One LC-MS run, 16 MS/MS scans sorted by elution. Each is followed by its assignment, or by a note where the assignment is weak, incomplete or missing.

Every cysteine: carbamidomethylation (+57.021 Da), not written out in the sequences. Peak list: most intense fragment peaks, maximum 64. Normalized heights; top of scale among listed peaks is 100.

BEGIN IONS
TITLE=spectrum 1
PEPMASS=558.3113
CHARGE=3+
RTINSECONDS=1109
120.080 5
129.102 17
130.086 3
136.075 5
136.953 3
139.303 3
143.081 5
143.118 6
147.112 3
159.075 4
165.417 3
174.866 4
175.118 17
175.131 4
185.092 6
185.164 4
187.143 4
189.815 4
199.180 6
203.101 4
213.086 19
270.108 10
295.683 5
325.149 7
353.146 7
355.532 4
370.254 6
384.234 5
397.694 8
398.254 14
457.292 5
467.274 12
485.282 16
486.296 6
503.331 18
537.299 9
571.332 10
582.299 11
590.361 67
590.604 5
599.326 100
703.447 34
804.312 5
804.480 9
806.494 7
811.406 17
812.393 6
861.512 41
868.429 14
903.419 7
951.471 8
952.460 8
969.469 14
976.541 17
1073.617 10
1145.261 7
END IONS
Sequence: RGAISNPDGTISSIKR with an M+1 precursor (99%)
Protein's organism: Pseudoramibacter alactolyticus
Fragment assignments:
m/z 175.118: y1
m/z 503.331: y4
m/z 590.361: y5
m/z 295.683: y5++
m/z 703.447: y6
m/z 804.480: y7
m/z 861.512: y8
m/z 976.541: y9
m/z 537.299: y10++
m/z 398.254: b4
m/z 485.282: b5
m/z 599.326: b6
m/z 811.406: b8
m/z 868.429: b9
m/z 969.469: b10
m/z 486.296: y4-NH3
m/z 467.274: b5-H2O
m/z 582.299: b6-NH3
m/z 397.694: b8-NH3++
m/z 951.471: b10-H2O
m/z 952.460: b10-NH3
m/z 370.254: a4
m/z 571.332: a6
m/z 159.075: internal GT
m/z 185.092: internal PD-CO
m/z 213.086: internal PD
m/z 270.108: internal PDG

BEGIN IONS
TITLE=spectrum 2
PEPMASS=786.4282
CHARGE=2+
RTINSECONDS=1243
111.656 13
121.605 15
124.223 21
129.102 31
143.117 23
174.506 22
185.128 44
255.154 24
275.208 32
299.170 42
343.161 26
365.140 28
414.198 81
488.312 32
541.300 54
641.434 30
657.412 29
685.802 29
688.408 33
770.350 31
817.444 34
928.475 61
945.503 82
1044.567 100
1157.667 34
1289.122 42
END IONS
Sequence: IANDLVQEGQIDKK with an M+1 precursor (99%)
Protein's organism: Pseudoramibacter alactolyticus
Fragment assignments:
m/z 275.208: y2
m/z 688.408: y6
m/z 817.444: y7
m/z 945.503: y8
m/z 1044.567: y9
m/z 1157.667: y10
m/z 185.128: b2
m/z 299.170: b3
m/z 414.198: b4
m/z 129.102: y1-H2O
m/z 928.475: y8-NH3
m/z 343.161: internal NDL

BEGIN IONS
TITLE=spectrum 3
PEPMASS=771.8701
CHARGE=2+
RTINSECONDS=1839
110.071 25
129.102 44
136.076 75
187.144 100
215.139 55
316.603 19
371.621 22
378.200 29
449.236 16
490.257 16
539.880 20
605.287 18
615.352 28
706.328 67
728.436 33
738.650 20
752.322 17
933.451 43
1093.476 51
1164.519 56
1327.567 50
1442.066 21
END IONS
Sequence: TLYACNITDEVSR with an M+1 precursor (99%)
Protein's organism: Pseudoramibacter alactolyticus
Fragment assignments:
m/z 490.257: y4
m/z 605.287: y5
m/z 706.328: y6
m/z 933.451: y8
m/z 1093.476: y9
m/z 1164.519: y10
m/z 1327.567: y11
m/z 215.139: b2
m/z 378.200: b3
m/z 449.236: b4
m/z 187.144: a2
m/z 136.076: Y immonium

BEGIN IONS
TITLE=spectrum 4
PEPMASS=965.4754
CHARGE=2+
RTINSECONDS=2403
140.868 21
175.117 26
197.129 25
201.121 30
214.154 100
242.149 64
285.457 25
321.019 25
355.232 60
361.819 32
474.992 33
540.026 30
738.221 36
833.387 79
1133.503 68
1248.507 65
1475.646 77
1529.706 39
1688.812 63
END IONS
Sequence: QILVNIDGDQPMDDVTR with an M+1 precursor (90%)
Protein's organism: Pseudoramibacter alactolyticus
Fragment assignments:
m/z 175.117: y1
m/z 833.387: y7
m/z 1133.503: y10
m/z 1248.507: y11
m/z 1475.646: y13
m/z 242.149: b2
m/z 355.232: b3
m/z 214.154: a2
m/z 201.121: internal VT

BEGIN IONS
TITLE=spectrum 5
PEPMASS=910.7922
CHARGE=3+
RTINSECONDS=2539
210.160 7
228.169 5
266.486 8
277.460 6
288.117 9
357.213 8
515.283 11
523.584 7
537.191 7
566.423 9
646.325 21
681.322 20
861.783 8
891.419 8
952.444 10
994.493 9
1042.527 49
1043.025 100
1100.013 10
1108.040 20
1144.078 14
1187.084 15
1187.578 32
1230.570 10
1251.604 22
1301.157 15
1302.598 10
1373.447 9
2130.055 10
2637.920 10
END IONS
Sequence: KVESAMPNLELHLISDRDEFTER with an M+1 precursor (90%)
Protein's organism: Pseudoramibacter alactolyticus
Fragment assignments:
m/z 681.322: y5
m/z 952.444: y7
m/z 1042.527: y17++
m/z 1108.040: y18++
m/z 1187.084: y20++
m/z 1251.604: y21++
m/z 228.169: b2
m/z 357.213: b3
m/z 515.283: b5
m/z 646.325: b6
m/z 210.160: b2-H2O
m/z 1043.025: y17++ M+1
m/z 1187.578: y20++ M+1

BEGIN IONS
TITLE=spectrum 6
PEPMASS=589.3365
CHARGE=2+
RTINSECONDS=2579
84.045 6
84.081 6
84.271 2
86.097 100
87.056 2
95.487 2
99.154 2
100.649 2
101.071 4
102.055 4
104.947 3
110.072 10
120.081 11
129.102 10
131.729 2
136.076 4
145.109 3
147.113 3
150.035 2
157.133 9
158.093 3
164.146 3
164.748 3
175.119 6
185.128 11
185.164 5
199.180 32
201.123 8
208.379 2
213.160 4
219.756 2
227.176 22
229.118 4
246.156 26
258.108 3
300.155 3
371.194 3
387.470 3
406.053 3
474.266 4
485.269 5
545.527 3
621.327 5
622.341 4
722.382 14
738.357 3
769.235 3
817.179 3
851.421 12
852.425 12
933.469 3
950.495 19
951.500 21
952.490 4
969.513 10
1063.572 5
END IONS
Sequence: ILVETFIDAR with an M+1 precursor (99%)
Protein's organism: Pseudoramibacter alactolyticus
Fragment assignments:
m/z 175.119: y1
m/z 246.156: y2
m/z 474.266: y4
m/z 621.327: y5
m/z 722.382: y6
m/z 851.421: y7
m/z 950.495: y8
m/z 1063.572: y9
m/z 227.176: b2
m/z 158.093: y1-NH3
m/z 933.469: y8-NH3
m/z 199.180: a2
m/z 185.164: internal LV-CO
m/z 201.123: internal VE-CO
m/z 213.160: internal LV
m/z 229.118: internal VE
m/z 300.155: internal IDA
m/z 84.045: E-H2O immonium
m/z 86.097: L/I immonium
m/z 102.055: E immonium
m/z 120.081: F immonium
m/z 852.425: y7 M+1
m/z 951.500: y8 M+1

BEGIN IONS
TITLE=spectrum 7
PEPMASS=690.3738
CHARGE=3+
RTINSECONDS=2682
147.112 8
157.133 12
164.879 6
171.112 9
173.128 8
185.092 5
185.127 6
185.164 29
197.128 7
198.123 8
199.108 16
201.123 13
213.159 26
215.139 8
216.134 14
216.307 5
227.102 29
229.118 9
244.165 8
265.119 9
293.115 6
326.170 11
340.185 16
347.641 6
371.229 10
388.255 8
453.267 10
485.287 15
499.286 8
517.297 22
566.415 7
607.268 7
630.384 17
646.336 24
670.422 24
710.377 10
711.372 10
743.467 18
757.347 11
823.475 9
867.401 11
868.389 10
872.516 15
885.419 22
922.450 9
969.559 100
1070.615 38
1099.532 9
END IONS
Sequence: SKYTYNQITPEIIEQLK with an M+1 precursor (99%)
Protein's organism: Pseudoramibacter alactolyticus
Fragment assignments:
m/z 147.112: y1
m/z 388.255: y3
m/z 517.297: y4
m/z 630.384: y5
m/z 743.467: y6
m/z 872.516: y7
m/z 969.559: y8
m/z 485.287: y8++
m/z 1070.615: y9
m/z 216.134: b2
m/z 757.347: b6
m/z 885.419: b7
m/z 1099.532: b9
m/z 371.229: y3-NH3
m/z 499.286: y4-H2O
m/z 198.123: b2-H2O
m/z 199.108: b2-NH3
m/z 867.401: b7-H2O
m/z 868.389: b7-NH3
m/z 197.128: internal IT-H2O
m/z 215.139: internal IT
m/z 227.102: internal PE
m/z 265.119: internal YT
m/z 340.185: internal PEI
m/z 453.267: internal PEII

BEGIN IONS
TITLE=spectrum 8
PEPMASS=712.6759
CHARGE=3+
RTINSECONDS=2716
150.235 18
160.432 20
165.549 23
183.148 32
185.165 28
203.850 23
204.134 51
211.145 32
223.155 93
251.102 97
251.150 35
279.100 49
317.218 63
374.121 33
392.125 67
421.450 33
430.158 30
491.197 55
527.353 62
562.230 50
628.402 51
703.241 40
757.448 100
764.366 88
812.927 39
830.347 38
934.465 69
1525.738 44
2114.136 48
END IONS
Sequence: DYLNHEGFCEIETPILGK with an M+1 precursor (90%)
Protein's organism: Pseudoramibacter alactolyticus
Fragment assignments:
m/z 204.134: y2
m/z 317.218: y3
m/z 527.353: y5
m/z 628.402: y6
m/z 757.448: y7
m/z 279.100: b2
m/z 251.102: a2

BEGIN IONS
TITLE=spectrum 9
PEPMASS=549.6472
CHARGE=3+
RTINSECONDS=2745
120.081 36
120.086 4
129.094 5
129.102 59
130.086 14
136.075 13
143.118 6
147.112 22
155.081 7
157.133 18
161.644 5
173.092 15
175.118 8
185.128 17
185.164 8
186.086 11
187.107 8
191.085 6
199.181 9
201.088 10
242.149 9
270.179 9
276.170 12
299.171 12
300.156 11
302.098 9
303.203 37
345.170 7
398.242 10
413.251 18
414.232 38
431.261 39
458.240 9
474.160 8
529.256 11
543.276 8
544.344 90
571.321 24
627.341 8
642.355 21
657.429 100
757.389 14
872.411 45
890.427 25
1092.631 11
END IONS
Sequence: EAFKLADDVLLQGVK with an M+1 precursor (99%)
Protein's organism: Pseudoramibacter alactolyticus
Fragment assignments:
m/z 147.112: y1
m/z 303.203: y3
m/z 431.261: y4
m/z 544.344: y5
m/z 657.429: y6
m/z 201.088: b2
m/z 890.427: b8
m/z 129.102: y1-H2O
m/z 130.086: y1-NH3
m/z 413.251: y4-H2O
m/z 414.232: y4-NH3
m/z 458.240: b4-H2O
m/z 571.321: b5-H2O
m/z 642.355: b6-H2O
m/z 757.389: b7-H2O
m/z 872.411: b8-H2O
m/z 543.276: b10-NH3++
m/z 173.092: a2
m/z 157.133: internal LA-CO
m/z 185.128: internal LA
m/z 186.086: internal QG
m/z 242.149: internal LQ
m/z 276.170: internal FK
m/z 299.171: internal LQG
m/z 300.156: internal LAD
m/z 302.098: internal ADD
m/z 398.242: internal LQGV
m/z 120.081: F immonium

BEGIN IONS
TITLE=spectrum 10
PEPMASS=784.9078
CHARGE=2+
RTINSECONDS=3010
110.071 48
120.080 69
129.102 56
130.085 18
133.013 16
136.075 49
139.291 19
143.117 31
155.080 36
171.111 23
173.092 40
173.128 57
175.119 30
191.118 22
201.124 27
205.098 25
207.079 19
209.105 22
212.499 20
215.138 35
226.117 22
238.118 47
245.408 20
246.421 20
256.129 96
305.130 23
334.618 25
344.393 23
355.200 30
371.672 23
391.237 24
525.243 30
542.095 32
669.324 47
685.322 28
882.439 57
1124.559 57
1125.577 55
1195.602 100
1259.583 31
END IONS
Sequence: ATTVAELNVYDMLK with an M+1 precursor (90%)
Protein's organism: Pseudoramibacter alactolyticus
Fragment assignments:
m/z 391.237: y3
m/z 669.324: y5
m/z 882.439: y7
m/z 1124.559: y9
m/z 1195.602: y10
m/z 173.092: b2
m/z 129.102: y1-H2O
m/z 130.085: y1-NH3
m/z 155.080: b2-H2O
m/z 256.129: b3-H2O
m/z 355.200: b4-H2O
m/z 136.075: Y immonium

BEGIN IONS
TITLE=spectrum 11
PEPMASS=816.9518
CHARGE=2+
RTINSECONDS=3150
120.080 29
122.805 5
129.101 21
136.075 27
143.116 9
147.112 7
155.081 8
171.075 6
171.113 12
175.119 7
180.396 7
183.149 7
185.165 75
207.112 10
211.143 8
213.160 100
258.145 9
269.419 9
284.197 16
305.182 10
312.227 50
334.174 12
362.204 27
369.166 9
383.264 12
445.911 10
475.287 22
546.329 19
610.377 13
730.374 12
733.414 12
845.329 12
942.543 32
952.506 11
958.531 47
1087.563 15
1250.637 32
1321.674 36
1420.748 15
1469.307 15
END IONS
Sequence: VIVAYEPIW(ox)AIGTGK (55%); VIVAYEP(ox)IWAIGTGK (20%); other (25%)
Fragment assignments, assuming the first:
m/z 147.112: y1
m/z 305.182: y3
m/z 362.204: y4
m/z 475.287: y5
m/z 958.531: y9
m/z 1250.637: y11
m/z 1321.674: y12
m/z 1420.748: y13
m/z 213.160: b2
m/z 312.227: b3
m/z 383.264: b4
m/z 546.329: b5
m/z 129.101: y1-H2O
m/z 185.165: a2
m/z 143.116: internal VA-CO
m/z 171.113: internal VA
m/z 183.149: internal PI-CO
m/z 211.143: internal PI
m/z 284.197: internal IVA
m/z 334.174: internal VAY
m/z 136.075: Y immonium

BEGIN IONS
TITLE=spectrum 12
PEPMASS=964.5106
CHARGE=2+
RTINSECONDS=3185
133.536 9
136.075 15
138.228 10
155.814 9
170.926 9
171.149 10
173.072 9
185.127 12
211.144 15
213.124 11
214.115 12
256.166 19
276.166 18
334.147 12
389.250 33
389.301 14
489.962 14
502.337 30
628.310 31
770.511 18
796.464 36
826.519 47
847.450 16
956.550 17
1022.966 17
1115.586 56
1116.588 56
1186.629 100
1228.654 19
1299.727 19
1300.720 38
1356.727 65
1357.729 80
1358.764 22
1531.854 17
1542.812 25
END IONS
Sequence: AALEWGIACEGPAVIITR with an M+1 precursor (99%)
Protein's organism: Pseudoramibacter alactolyticus
Fragment assignments:
m/z 276.166: y2
m/z 389.250: y3
m/z 502.337: y4
m/z 826.519: y8
m/z 1115.586: y10
m/z 1186.629: y11
m/z 1299.727: y12
m/z 1356.727: y13
m/z 1542.812: y14
m/z 256.166: b3
m/z 628.310: b6
m/z 1116.588: y10 M+1
m/z 1300.720: y12 M+1
m/z 1357.729: y13 M+1

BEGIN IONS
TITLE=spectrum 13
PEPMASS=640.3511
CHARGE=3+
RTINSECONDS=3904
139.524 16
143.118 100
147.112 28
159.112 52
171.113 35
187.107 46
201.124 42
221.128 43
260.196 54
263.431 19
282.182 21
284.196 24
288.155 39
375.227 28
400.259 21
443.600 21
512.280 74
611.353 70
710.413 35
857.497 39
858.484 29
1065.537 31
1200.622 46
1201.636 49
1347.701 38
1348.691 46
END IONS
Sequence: GIISVTFDDLFVVHDIK with an M+1 precursor (99%)
Protein's organism: Pseudoramibacter alactolyticus
Fragment assignments:
m/z 147.112: y1
m/z 260.196: y2
m/z 375.227: y3
m/z 512.280: y4
m/z 611.353: y5
m/z 710.413: y6
m/z 857.497: y7
m/z 1200.622: y10
m/z 1347.701: y11
m/z 171.113: b2
m/z 284.196: b3
m/z 143.118: a2
m/z 159.112: internal SV-CO
m/z 187.107: internal SV
m/z 201.124: internal IS
m/z 288.155: internal SVT
m/z 1201.636: y10 M+1

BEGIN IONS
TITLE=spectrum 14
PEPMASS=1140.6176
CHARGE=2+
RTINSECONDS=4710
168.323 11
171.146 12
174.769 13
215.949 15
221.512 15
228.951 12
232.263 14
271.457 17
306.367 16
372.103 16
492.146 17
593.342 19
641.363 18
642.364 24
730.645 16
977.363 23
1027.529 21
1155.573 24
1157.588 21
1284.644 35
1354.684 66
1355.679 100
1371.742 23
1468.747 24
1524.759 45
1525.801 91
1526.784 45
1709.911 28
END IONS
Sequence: IGIASQALGIAQGAYEAALAYAR with an M+2 precursor (90%)
Protein's organism: Pseudoramibacter alactolyticus
Fragment assignments:
m/z 593.342: y5
m/z 1027.529: y9
m/z 1155.573: y11
m/z 1354.684: y13
m/z 1524.759: y15
m/z 641.363: b7
m/z 1525.801: b16-H2O
m/z 1526.784: b16-NH3
m/z 642.364: b7 M+1
m/z 1355.679: y13 M+1

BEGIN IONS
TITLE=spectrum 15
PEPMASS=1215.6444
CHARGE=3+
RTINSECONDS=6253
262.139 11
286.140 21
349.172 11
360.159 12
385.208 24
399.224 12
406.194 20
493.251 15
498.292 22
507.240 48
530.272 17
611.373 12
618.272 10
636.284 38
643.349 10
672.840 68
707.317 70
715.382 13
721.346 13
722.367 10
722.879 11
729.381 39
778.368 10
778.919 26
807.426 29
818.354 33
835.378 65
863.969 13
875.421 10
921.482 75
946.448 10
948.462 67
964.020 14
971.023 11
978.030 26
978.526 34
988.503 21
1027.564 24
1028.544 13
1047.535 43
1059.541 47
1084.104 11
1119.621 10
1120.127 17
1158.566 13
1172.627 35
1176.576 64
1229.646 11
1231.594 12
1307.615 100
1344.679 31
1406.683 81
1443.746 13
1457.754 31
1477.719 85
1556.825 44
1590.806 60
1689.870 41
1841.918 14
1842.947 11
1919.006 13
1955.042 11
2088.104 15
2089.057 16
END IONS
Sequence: LGANHPMGPLALGDLVGLDIVLAVMEVLQAETGSDK with an M+1 precursor (99%)
Protein's organism: Pseudoramibacter alactolyticus
Fragment assignments:
m/z 262.139: y2
m/z 349.172: y3
m/z 406.194: y4
m/z 507.240: y5
m/z 636.284: y6
m/z 707.317: y7
m/z 835.378: y8
m/z 948.462: y9
m/z 1047.535: y10
m/z 1176.576: y11
m/z 1307.615: y12
m/z 1406.683: y13
m/z 1477.719: y14
m/z 1590.806: y15
m/z 1689.870: y16
m/z 2088.104: y20
m/z 493.251: b5
m/z 721.346: b7
m/z 778.368: b8
m/z 875.421: b9
m/z 988.503: b10
m/z 1059.541: b11
m/z 530.272: b11++
m/z 1172.627: b12
m/z 1229.646: b13
m/z 1344.679: b14
m/z 672.840: b14++
m/z 1457.754: b15
m/z 729.381: b15++
m/z 1556.825: b16
m/z 778.919: b16++
m/z 807.426: b17++
m/z 863.969: b18++
m/z 921.482: b19++
m/z 1955.042: b20
m/z 978.030: b20++
m/z 1027.564: b21++
m/z 1084.104: b22++
m/z 1119.621: b23++
m/z 618.272: y6-H2O
m/z 818.354: y8-NH3
m/z 1158.566: y11-H2O
m/z 286.140: internal LGD
m/z 360.159: internal VME
m/z 385.208: internal GDLV
m/z 399.224: internal LGDL
m/z 978.526: b20++ M+1
m/z 1120.127: b23++ M+1

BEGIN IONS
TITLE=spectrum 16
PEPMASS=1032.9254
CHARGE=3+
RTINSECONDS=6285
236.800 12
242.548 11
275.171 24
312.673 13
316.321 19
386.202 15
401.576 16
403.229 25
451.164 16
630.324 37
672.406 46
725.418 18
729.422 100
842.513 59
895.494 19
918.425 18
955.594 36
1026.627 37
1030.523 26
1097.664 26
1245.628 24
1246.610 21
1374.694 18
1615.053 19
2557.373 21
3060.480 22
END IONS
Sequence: GASPLGFTWINTPGIIIFIAAIIGGLVQGAK with an M+1 precursor (70%); GASPLGFTWIN(deam)TPGIIIFIAAIIGGLVQGAK (20%)
Protein's organism: Pseudoramibacter alactolyticus
Fragment assignments, assuming the first:
m/z 275.171: y3
m/z 403.229: y4
m/z 672.406: y7
m/z 729.422: y8
m/z 842.513: y9
m/z 955.594: y10
m/z 1026.627: y11
m/z 1097.664: y12
m/z 630.324: b7
m/z 1030.523: b10
m/z 1245.628: b12
m/z 386.202: y4-NH3

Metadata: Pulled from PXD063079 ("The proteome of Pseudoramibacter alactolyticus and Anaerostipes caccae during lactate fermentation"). Species in the dataset: Anaerostipes caccae and Pseudoramibacter alactolyticus. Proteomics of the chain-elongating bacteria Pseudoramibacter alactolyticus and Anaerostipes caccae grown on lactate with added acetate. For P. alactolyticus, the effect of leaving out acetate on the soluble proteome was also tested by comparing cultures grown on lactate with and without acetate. Experimental condition: material: cells; time: mid-exponential phase. Digested with trypsin. Instrument used: Q Exactive. Fragmentation used: HCD.